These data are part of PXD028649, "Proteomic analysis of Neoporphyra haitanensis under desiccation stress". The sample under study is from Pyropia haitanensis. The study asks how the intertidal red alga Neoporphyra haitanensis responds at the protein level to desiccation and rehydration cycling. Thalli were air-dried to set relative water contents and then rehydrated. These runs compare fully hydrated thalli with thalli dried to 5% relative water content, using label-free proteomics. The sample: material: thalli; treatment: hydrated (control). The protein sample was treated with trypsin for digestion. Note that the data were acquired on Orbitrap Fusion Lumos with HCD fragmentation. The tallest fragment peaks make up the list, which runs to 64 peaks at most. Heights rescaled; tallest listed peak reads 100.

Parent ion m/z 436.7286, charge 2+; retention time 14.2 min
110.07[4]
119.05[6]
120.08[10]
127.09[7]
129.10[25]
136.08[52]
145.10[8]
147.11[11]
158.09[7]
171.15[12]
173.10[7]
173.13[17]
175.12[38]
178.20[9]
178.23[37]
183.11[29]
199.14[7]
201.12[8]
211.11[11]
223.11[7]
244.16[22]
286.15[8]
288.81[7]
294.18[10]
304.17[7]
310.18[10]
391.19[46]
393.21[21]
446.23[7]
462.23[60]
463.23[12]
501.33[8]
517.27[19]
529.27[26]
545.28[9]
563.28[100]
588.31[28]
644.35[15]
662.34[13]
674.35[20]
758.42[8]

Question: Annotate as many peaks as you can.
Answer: 175.12: y1+ | 391.19: y3+ | 462.23: y4+ | 563.28: y5+ | 662.34: y6+ | 211.11: b2+ | 310.18: b3+ | 158.09: y1-NH3+ | 286.15: y2-H2O+ | 223.11: y4-NH3++ | 393.21: b4-H2O+ | 183.11: a2+ | 171.15: internal-VV-CO | 173.13: internal-VT-CO | 199.14: internal-VV | 201.12: internal-VT

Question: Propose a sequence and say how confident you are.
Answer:
* [Gln->pyro-Glu]-QVVTASER (almost certain, 99%)